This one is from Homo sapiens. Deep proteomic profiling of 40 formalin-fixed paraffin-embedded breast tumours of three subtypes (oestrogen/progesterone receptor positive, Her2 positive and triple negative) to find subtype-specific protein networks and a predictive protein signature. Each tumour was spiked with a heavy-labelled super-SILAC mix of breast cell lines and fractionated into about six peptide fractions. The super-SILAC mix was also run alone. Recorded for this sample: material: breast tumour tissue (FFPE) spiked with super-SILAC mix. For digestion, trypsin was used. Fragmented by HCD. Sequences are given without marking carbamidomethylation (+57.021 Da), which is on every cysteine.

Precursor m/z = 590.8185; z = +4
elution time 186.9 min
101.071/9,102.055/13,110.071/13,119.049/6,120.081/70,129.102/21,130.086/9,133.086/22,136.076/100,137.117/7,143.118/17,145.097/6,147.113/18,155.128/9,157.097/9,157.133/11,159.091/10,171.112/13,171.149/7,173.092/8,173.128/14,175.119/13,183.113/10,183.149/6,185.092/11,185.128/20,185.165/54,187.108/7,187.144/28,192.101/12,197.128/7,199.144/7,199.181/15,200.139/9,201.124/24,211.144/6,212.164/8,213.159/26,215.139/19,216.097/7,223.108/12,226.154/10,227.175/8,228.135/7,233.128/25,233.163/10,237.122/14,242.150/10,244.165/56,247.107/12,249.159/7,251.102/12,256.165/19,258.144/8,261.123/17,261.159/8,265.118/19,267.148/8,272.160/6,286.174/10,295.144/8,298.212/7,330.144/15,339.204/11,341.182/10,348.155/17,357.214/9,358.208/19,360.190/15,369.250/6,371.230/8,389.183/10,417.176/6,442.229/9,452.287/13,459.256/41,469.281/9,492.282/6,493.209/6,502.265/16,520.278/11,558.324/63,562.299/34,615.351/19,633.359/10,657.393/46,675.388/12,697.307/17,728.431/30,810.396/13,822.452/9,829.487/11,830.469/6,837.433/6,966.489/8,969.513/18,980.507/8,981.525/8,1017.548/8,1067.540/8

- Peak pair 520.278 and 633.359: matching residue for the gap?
  With a residue mass of 113.084, leucine or isoleucine (L/I) matches the gap of 113.081.

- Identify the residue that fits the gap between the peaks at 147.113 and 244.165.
  The gap is 97.052, which matches proline (P), residue mass 97.053.

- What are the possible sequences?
  YTIAALLSPYSYSTTAVVTNPK (confidence 0.99)

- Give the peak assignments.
  129.10: y1-H2O
130.09: y1-NH3
136.08: Imm-Y
147.11: y1
226.15: y2-H2O
237.12: a2
244.17: y2
247.11: b2-H2O
256.17: internal-IAA
265.12: b2
272.16: internal-TAV
286.17: internal-TIA
298.21: internal-ALL
330.14: internal-SPY-H2O
341.18: y3-NH3
348.16: internal-SPY
357.21: internal-TIAA
358.21: y3
360.19: b3-H2O
369.25: internal-IAAL
371.23: internal-TAVV
442.23: y4-NH3
459.26: y4
492.28: a5
502.27: b5-H2O
520.28: b5
558.32: y5
615.35: b6-H2O
633.36: b6
657.39: y6
728.43: y7
1017.55: y10

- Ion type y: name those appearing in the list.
  y1, y2, y3, y4, y5, y6, y7 and y10.

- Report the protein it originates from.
  Transthyretin (TTR, P02766), residues 125 to 146.